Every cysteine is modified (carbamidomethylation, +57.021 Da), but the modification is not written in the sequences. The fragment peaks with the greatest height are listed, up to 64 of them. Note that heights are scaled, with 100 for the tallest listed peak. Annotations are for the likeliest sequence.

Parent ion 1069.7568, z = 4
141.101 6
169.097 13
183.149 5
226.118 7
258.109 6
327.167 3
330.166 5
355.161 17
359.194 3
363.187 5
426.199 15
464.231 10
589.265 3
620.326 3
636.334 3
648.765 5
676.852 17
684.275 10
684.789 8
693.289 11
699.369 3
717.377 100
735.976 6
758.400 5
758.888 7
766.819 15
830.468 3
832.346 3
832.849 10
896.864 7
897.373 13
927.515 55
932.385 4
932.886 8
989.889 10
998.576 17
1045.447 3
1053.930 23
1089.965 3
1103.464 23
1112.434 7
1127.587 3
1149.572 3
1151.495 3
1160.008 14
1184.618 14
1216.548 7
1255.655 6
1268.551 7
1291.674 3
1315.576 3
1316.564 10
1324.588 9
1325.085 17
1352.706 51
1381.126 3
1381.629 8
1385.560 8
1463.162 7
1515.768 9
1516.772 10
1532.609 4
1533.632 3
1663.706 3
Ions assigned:
- 141.10: int PA-CO
- 169.10: int PA
- 226.12: int PAG
- 258.11: int AGE
- 330.17: int LTD
- 355.16: int PAGE
- 359.19: y7++
- 363.19: y3+
- 426.20: int PAGEA
- 464.23: y4+
- 620.33: y6+
- 648.77: b10-H2O++
- 676.85: y14++
- 684.28: b11-H2O++
- 693.29: b11++
- 699.37: y7-H2O+
- 717.38: y7+
- 735.98: b18+++
- 758.40: y15++
- 766.82: b12++
- 830.47: y8+
- 832.35: b13++
- 896.86: b14++
- 897.37: b14++ M+1
- 927.52: y9+
- 932.39: b15++
- 989.89: b16++
- 1053.93: b17++
- 1103.46: b18++
- 1112.43: b8+
- 1127.59: y11+
- 1151.50: b19-NH3++
- 1160.01: b19++
- 1184.62: y12+
- 1216.55: b20++
- 1255.66: y13+
- 1315.58: b22-H2O++
- 1324.59: b22++
- 1325.09: b22++ M+1
- 1352.71: y14+
- 1381.13: b23++
- 1381.63: b23++ M+1
- 1385.56: b11+
- 1515.77: y15+
- 1516.77: y15+ M+1
- 1663.71: b13+
Interpretation: TQHCWHDFTTAFMEADQVLLTDIYPAGEAPIPGVTSEK
How sure: very high, 99%
Not ruled out: none close
PTMs: only the fixed ones
Chemical formula: C191H283N47O61S2
Precursor mass error: +1.2 ppm
Backbone bonds with an ion: 23 of 37
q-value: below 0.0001
Species: Bdellovibrio bacteriovorus
Precursor neutral mass: 4274.998 Da

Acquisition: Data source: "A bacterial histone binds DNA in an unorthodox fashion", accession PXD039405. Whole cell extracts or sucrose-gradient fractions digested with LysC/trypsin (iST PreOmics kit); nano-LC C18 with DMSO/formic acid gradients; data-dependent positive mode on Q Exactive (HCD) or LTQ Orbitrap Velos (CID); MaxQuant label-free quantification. Sample details: organism: Bdellovibrio bacteriovorus; material: cells; extract: whole cell extract; method: Q Exactive, HCD, 120 min gradient. Proteolysis: trypsin. Precursors were fragmented using HCD.